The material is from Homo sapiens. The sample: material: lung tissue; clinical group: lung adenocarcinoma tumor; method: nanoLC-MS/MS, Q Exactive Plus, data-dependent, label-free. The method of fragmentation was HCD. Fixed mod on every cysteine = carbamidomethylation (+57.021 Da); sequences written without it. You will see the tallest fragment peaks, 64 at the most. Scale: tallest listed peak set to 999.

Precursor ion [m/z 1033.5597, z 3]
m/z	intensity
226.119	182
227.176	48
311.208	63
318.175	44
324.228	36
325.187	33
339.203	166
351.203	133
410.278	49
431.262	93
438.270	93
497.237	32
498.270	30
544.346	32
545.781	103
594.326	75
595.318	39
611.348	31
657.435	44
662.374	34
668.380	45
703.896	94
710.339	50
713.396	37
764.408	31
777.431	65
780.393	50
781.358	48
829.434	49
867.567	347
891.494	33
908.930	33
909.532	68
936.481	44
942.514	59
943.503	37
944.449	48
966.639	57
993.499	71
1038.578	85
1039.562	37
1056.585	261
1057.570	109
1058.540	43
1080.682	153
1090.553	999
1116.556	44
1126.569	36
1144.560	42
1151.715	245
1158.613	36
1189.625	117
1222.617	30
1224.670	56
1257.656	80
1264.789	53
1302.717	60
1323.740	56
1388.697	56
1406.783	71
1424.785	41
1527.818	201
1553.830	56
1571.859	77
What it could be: {"LAGAGLGAGLGAFPAVTFPGALVPGGVADAAAAYK": 0.90}
PTMs: none
Precursor error: -0.9 ppm
Share of listed intensity explained: 56%
Bond coverage: 15 of 34
Taxon: Homo sapiens
Precursor neutral mass: 3097.657 Da
Annotation: 226.119 (internal PGA); 339.203 (internal PGAL); 438.270 (internal PGALV); 497.237 (internal PGGVAD); 545.781 (y12++); 594.326 (y6); 595.318 (y13++); 611.348 (b8); 668.380 (b9); 764.408 (y17++); 780.393 (y8); 829.434 (y18-NH3++); 891.494 (b12-H2O); 909.532 (b12); 936.481 (y10); 993.499 (y11); 1038.578 (b13-H2O); 1056.585 (b13); 1090.553 (y12); 1189.625 (y13); 1224.670 (b15); 1302.717 (y14); 1323.740 (b16); 1406.783 (b17-H2O); 1424.785 (b17); 1527.818 (y17); 1553.830 (b18-H2O); 1571.859 (b18)